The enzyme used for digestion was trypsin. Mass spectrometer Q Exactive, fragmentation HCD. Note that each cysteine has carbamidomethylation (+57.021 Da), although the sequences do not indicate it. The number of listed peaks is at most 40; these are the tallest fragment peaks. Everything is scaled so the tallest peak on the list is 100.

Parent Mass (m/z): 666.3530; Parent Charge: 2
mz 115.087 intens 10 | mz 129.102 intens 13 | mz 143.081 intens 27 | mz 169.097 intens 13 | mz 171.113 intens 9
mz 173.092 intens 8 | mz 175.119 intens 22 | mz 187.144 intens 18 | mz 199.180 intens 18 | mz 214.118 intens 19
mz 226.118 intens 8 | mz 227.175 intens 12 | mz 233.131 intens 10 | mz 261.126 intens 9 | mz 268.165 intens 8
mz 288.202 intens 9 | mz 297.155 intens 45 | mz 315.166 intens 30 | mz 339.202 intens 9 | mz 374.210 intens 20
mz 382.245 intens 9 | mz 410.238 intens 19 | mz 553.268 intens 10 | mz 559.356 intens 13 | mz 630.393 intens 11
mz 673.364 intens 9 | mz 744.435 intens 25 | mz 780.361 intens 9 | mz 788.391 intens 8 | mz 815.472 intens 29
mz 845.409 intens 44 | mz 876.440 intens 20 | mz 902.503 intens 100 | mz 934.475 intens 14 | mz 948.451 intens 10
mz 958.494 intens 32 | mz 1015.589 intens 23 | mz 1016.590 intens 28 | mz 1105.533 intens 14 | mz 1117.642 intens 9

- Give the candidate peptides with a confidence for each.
  LLM[Oxidation]LGDQEQIR
Reliability: 0.99
Could also be: -

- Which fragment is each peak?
  y1 = 175.119 | a2 = 199.180 | b2 = 227.175 | y2 = 288.202 | b3 = 374.210 | y9++ = 553.268 | y5 = 673.364 | y6 = 788.391 | y7 = 845.409 | y8 = 958.494 | y9 = 1105.533
Apparently also in the isolation window: AAATISANASAIIR [z=2] - b2 = 143.081 | b3 = 214.118 | b4 = 315.166 | y5 = 559.356 | y6 = 630.393 | y7 = 744.435 | y8 = 815.472 | y9 = 902.503 | y10 = 1015.589